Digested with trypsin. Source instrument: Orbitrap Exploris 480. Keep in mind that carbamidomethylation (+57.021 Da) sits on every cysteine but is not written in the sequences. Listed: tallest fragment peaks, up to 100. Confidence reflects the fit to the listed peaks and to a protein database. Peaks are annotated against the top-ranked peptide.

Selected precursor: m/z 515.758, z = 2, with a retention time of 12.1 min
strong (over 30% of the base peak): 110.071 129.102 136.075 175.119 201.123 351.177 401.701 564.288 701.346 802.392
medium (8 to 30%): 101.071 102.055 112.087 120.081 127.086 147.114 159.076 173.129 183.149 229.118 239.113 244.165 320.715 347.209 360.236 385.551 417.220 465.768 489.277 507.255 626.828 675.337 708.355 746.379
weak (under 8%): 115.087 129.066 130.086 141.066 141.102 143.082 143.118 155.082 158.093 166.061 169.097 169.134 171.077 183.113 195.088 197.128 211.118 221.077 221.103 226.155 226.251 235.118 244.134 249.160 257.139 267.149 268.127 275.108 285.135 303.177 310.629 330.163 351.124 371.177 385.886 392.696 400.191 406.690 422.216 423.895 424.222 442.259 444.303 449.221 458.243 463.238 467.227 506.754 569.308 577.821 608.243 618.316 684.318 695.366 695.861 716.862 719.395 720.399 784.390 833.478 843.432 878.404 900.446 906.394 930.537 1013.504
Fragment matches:
m/z 175.119: y1 +R
m/z 303.177: y2 +Q
m/z 417.220: y3 +N
m/z 564.288: y4 +F
m/z 701.346: y5 +H
m/z 351.177: y5++
m/z 802.392: y6 +T
m/z 401.701: y6++
m/z 458.243: y7++ +L
m/z 229.118: b2 +DL
m/z 330.163: b3 +T
m/z 467.227: b4 +H
m/z 158.093: y1-NH3
m/z 400.191: y3-NH3
m/z 684.318: y5-NH3
m/z 784.390: y6-H2O
m/z 392.696: y6-H2O++
m/z 201.123: a2
m/z 506.754: precursor-H2O++
m/z 211.118: internal TH-CO
m/z 221.103: internal TH-H2O
m/z 239.113: internal TH
m/z 257.139: internal HF-CO
m/z 285.135: internal HF
m/z 101.071: Q immonium
m/z 110.071: H immonium
m/z 112.087: R-NH3 immonium
m/z 120.081: F immonium
Candidate sequences:
- DLTHFNQR [99%]
Mods: none
Matched intensity: 55%
Bonds covered: 7 of 7
Observed mass: 1029.501 Da